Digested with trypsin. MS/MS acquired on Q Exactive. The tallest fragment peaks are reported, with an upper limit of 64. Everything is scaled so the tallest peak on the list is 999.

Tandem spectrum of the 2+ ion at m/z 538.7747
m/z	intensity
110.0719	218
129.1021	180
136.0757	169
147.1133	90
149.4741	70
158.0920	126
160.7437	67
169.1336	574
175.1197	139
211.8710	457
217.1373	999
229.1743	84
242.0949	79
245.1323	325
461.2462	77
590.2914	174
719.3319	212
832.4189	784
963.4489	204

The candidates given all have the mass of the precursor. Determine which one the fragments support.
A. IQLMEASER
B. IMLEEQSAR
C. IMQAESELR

The answer is B. The b and y ions that match come to 2 for A, 7 for B and 4 for C.

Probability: 0.99
Peak identities: 158.0920 (y1-NH3+), 175.1197 (y1+), 217.1373 (a2+), 245.1323 (b2+), 461.2462 (y4+), 590.2914 (y5+), 719.3319 (y6+), 832.4189 (y7+), 963.4489 (y8+)